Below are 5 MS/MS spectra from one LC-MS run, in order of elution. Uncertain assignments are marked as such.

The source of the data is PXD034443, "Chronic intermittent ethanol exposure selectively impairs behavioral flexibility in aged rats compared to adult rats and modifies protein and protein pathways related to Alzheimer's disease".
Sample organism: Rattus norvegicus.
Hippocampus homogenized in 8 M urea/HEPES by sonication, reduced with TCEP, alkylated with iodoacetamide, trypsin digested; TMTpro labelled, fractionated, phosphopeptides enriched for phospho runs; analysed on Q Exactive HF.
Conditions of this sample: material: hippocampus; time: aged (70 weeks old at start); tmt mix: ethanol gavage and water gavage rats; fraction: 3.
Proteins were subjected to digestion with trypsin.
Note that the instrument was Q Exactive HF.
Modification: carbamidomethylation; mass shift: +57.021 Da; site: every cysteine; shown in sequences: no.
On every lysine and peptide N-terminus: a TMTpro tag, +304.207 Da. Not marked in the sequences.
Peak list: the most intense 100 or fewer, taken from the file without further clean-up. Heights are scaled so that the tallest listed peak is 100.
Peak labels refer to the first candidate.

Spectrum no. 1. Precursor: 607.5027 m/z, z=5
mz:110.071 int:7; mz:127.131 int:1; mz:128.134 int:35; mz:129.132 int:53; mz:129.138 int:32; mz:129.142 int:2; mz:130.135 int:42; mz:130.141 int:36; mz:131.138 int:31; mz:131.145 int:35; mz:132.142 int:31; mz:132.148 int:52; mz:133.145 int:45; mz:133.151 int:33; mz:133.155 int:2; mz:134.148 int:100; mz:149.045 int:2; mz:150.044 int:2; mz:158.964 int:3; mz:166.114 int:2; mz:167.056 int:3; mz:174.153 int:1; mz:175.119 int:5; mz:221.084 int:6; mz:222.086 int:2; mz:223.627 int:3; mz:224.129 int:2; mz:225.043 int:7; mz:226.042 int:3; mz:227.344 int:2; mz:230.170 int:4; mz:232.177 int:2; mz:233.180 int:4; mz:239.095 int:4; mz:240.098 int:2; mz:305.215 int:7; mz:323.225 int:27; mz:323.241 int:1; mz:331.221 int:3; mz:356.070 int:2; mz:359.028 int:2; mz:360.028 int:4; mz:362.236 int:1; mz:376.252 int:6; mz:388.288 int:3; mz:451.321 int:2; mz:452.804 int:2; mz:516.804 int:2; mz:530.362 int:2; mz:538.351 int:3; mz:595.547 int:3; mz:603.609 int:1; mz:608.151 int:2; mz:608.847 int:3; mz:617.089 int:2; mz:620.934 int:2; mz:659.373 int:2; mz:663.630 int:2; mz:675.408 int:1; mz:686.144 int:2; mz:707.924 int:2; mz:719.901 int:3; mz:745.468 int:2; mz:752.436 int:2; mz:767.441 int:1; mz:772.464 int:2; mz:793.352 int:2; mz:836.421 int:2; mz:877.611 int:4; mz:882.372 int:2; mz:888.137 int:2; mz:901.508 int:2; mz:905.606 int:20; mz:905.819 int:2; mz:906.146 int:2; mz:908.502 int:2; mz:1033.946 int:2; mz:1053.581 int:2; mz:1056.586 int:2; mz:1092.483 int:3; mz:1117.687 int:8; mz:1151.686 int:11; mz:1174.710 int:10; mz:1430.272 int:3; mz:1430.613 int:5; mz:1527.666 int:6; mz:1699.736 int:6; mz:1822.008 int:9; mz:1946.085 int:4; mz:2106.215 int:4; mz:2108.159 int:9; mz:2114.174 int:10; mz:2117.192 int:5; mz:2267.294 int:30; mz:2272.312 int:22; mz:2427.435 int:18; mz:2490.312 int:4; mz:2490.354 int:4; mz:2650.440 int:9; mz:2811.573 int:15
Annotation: 175.119 (y1), 331.221 (y2), 166.114 (y2^2), 223.627 (y3^2), 376.252 (b1), 905.606 (b3), 1117.687 (b5), 1174.710 (b6), 1092.483 (y10-CH4SO), 1430.613 (y14-CH4SO), 1527.666 (y15-CH4SO), 877.611 (a3), 110.071 (imm(H)), 305.215 (intact tag), 127.131 (tag reporter), 128.134 (tag reporter), 129.132 (tag reporter), 129.138 (tag reporter), 129.142 (tag reporter), 130.135 (tag reporter), 130.141 (tag reporter), 131.138 (tag reporter), 131.145 (tag reporter), 132.142 (tag reporter), 132.148 (tag reporter), 133.145 (tag reporter), 133.151 (tag reporter), 133.155 (tag reporter), 134.148 (tag reporter)
Leading candidate: APKPDGPGGGPGGSHM[Oxidation]GGNYGDDRR
ID confidence: fairly high
Other candidates: n/a
Mods: oxidation on M16
Error: +0.1 ppm
Backbone bonds with an ion: 7 of 24
Residues whose order the peaks leave open: P2-K3, P4-D5, P7-D22

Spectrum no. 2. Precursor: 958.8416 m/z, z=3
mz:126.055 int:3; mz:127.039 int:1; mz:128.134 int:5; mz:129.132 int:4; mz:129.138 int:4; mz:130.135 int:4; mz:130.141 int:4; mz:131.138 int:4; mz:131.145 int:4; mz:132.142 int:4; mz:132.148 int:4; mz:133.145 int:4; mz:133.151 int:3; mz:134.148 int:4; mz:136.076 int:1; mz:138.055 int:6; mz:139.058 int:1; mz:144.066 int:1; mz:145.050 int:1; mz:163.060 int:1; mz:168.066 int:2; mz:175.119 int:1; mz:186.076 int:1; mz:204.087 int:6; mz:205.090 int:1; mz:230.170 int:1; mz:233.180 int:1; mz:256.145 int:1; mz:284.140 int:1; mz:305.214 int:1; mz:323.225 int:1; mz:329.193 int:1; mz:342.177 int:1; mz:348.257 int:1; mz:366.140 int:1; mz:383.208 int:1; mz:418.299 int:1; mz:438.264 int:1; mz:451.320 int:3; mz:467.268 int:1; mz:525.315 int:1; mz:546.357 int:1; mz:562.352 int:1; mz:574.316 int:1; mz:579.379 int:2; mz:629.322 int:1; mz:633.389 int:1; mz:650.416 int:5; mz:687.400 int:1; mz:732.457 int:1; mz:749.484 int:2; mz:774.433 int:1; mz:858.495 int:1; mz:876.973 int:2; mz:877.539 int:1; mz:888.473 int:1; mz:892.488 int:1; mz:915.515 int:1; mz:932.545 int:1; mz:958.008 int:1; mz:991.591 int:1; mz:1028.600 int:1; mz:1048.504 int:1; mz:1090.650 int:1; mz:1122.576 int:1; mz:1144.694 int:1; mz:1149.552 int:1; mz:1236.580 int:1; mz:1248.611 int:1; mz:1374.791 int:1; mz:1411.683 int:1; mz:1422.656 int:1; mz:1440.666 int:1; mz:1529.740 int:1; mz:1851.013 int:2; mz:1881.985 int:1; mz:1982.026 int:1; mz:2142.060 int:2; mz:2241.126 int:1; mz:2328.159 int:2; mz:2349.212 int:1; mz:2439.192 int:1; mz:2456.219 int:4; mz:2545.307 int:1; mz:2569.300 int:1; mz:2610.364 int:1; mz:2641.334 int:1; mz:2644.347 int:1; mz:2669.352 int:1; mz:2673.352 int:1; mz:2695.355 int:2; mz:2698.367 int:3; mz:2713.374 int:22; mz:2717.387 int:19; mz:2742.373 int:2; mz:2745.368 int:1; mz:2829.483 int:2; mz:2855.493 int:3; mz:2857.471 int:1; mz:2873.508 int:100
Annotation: 175.119 (y1), 329.193 (y3), 525.315 (y5), 438.264 (y8^2), 932.545 (y9), 1144.694 (y11), 876.973 (y17^2), 1881.985 (y18), 418.299 (b1), 546.357 (b2), 633.389 (b3), 732.457 (b4), 892.488 (b5), 1122.576 (b7), 858.495 (y8-NH3), 915.515 (y9-NH3), 1028.600 (y10-NH3), 2439.192 (y23-H2O), 1248.611 (b9-H2O), 1411.683 (b10-H2O), 136.076 (imm(Y)), 305.214 (intact tag), 128.134 (tag reporter), 129.132 (tag reporter), 129.138 (tag reporter), 130.135 (tag reporter), 130.141 (tag reporter), 131.138 (tag reporter), 131.145 (tag reporter), 132.142 (tag reporter), 132.148 (tag reporter), 133.145 (tag reporter), 133.151 (tag reporter), 134.148 (tag reporter)
Leading candidate: LQSVCTEGSYTAEVLGPPRPVPGR
ID confidence: low
Other candidates: n/a

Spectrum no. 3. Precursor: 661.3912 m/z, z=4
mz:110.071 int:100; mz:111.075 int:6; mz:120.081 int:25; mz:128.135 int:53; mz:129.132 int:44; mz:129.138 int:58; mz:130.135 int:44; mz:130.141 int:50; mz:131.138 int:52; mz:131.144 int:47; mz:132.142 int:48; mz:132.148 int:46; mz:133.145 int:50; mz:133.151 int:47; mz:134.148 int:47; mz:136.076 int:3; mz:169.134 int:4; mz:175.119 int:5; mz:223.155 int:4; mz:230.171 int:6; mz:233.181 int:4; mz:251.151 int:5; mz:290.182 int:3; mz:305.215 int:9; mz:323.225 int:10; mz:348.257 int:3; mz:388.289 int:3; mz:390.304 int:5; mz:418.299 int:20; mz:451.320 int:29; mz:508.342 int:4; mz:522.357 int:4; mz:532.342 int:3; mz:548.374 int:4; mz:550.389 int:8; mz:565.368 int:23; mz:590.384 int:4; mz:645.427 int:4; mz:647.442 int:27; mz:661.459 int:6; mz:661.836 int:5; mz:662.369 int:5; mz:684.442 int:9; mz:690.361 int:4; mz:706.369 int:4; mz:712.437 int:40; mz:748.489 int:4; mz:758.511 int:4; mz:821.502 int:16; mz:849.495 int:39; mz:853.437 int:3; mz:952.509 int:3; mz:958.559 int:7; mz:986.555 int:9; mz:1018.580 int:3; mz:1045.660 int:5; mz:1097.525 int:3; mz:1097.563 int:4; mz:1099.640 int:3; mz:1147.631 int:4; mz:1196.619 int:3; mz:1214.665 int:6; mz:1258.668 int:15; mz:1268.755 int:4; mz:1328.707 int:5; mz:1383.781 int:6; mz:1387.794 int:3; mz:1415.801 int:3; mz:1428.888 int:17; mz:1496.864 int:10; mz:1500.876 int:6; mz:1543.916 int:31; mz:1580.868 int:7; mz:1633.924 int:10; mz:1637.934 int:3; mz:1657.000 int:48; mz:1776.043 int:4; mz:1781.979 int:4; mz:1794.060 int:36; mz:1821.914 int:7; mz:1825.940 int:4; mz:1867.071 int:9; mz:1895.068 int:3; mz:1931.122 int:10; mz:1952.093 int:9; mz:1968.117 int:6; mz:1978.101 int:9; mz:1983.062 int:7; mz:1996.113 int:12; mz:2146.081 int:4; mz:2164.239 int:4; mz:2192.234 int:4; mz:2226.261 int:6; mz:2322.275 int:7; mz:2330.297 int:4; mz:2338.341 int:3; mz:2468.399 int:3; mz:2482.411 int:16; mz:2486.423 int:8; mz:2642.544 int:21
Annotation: 451.320 (y1), 550.389 (y2), 647.442 (y3), 748.489 (y4), 1045.660 (y7), 1428.888 (y10), 1543.916 (y11), 1657.000 (y12), 1794.060 (y13), 1931.122 (y14), 418.299 (b1), 565.368 (b2), 712.437 (b3), 849.495 (b4), 986.555 (b5), 1099.640 (b6), 1214.665 (b7), 1328.707 (b8), 1781.979 (b12), 1895.068 (b13), 1996.113 (b14), 2192.234 (b16), 1776.043 (y13-H2O), 1580.868 (b10-NH3), 1978.101 (b14-H2O), 390.304 (a1), 684.442 (a3), 821.502 (a4), 958.559 (a5), 1867.071 (a13), 1968.117 (a14), 2164.239 (a16), 2642.544 (p), 223.155 (internal HL-CO), 251.151 (internal HL), 110.071 (imm(H)), 120.081 (imm(F)), 305.215 (intact tag), 128.135 (tag reporter), 129.132 (tag reporter), 129.138 (tag reporter), 130.135 (tag reporter), 130.141 (tag reporter), 131.138 (tag reporter), 131.144 (tag reporter), 132.142 (tag reporter), 132.148 (tag reporter), 133.145 (tag reporter), 133.151 (tag reporter), 134.148 (tag reporter), 111.075 (imm(H) M+1)
Leading candidate: IFFHHLDNLRPSLTPVK
ID confidence: high
Other candidates: n/a
Mods: only the fixed ones
Error: +0.1 ppm
Backbone bonds with an ion: 14 of 16
Residues whose order the peaks leave open: L9-R10, P11-S12

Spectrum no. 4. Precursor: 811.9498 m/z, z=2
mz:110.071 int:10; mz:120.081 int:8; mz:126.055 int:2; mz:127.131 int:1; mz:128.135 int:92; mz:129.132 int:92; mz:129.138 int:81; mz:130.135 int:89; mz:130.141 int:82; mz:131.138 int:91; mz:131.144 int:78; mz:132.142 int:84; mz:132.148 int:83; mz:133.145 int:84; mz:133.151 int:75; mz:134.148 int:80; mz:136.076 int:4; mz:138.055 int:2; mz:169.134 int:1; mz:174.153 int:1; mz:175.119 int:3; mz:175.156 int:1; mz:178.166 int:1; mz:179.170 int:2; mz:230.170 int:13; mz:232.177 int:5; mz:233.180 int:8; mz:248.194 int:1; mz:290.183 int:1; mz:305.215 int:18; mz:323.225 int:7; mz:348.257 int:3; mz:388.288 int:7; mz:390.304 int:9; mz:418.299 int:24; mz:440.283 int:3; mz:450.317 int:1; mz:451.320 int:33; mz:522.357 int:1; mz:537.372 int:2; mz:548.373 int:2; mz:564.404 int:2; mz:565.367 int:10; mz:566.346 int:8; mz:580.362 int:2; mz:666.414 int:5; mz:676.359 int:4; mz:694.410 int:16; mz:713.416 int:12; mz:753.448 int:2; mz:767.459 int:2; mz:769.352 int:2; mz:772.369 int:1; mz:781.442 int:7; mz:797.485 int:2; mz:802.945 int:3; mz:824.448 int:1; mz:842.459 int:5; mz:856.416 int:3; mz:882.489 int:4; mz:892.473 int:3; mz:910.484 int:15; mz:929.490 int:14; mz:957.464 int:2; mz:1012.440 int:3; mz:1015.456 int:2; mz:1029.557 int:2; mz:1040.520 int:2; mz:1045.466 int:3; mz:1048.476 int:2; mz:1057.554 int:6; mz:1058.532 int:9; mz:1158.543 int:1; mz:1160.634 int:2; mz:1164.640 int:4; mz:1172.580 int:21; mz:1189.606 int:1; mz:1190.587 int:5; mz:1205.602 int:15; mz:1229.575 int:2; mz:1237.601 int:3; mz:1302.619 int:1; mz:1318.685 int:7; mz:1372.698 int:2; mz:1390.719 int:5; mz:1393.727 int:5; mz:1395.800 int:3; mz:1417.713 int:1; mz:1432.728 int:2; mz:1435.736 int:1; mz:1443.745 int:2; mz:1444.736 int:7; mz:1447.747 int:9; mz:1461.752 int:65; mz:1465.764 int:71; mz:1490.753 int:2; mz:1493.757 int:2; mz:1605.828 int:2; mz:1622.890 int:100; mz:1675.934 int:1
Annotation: 451.320 (y1), 566.346 (y2), 713.416 (y3), 842.459 (y4), 929.490 (y5), 1058.532 (y6), 1205.602 (y7), 418.299 (b1), 565.367 (b2), 694.410 (b3), 781.442 (b4), 910.484 (b5), 1057.554 (b6), 1172.580 (b7), 824.448 (y4-H2O), 1040.520 (y6-H2O), 892.473 (b5-H2O), 390.304 (a1), 537.372 (a2), 666.414 (a3), 753.448 (a4), 882.489 (a5), 1029.557 (a6), 802.945 (p-H2O^2), 1622.890 (p), 120.081 (imm(F)), 305.215 (intact tag), 127.131 (tag reporter), 128.135 (tag reporter), 129.132 (tag reporter), 129.138 (tag reporter), 130.135 (tag reporter), 130.141 (tag reporter), 131.138 (tag reporter), 131.144 (tag reporter), 132.142 (tag reporter), 132.148 (tag reporter), 133.145 (tag reporter), 133.151 (tag reporter), 134.148 (tag reporter)
Leading candidate: LFESEFDK
ID confidence: high
Other candidates: n/a
Mods: only the fixed ones
Error: +0.1 ppm
Backbone bonds with an ion: 7 of 7
Residues whose order the peaks leave open: none

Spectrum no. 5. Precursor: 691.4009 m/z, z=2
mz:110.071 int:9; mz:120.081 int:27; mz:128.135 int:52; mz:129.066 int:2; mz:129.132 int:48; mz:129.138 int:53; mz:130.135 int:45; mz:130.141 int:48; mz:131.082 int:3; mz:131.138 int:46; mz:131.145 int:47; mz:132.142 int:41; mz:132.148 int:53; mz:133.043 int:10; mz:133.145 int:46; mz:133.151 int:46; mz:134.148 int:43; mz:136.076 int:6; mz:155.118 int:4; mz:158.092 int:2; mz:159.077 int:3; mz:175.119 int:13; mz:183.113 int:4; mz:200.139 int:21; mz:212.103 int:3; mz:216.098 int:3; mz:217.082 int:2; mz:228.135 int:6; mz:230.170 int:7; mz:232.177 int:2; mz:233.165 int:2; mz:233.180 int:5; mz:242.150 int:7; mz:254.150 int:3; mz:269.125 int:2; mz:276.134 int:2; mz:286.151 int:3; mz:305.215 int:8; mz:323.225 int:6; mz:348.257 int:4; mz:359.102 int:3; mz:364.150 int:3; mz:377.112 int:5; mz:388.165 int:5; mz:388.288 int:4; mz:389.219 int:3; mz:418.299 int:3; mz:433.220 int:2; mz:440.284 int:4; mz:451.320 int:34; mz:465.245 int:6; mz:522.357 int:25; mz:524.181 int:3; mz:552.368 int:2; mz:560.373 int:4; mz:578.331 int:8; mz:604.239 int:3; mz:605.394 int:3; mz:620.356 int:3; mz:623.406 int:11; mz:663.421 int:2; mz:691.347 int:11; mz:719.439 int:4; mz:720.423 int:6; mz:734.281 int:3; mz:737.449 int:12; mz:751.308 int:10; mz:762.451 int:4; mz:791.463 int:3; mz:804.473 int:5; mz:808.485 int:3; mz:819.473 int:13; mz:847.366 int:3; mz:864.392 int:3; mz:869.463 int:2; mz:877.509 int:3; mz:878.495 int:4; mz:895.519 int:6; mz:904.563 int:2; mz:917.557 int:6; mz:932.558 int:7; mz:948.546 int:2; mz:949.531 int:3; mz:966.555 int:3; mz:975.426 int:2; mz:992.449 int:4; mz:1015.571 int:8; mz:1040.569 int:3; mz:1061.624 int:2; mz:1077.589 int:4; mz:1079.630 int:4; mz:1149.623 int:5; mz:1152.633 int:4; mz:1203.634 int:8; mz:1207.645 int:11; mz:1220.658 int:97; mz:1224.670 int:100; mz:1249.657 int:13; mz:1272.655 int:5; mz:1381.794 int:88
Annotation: 175.119 (y1), 620.356 (y5), 804.473 (y7), 917.557 (y8), 465.245 (b1), 578.331 (b2), 762.451 (b4), 819.473 (b5), 932.558 (b6), 1079.630 (b7), 158.092 (y1-NH3), 286.151 (y2-NH3), 433.220 (y3-NH3), 1061.624 (b7-H2O), 663.421 (a3), 904.563 (a6), 1381.794 (p), 120.081 (imm(F)), 133.043 (imm(C(cam))), 305.215 (intact tag), 128.135 (tag reporter), 129.132 (tag reporter), 129.138 (tag reporter), 130.135 (tag reporter), 130.141 (tag reporter), 131.138 (tag reporter), 131.145 (tag reporter), 132.142 (tag reporter), 132.148 (tag reporter), 133.145 (tag reporter), 133.151 (tag reporter), 134.148 (tag reporter)
Leading candidate: CLLAGLFQR
ID confidence: fairly high
Other candidates: n/a
Mods: only the fixed ones
Error: +0.0 ppm
Backbone bonds with an ion: 7 of 8
Residues whose order the peaks leave open: L3-A4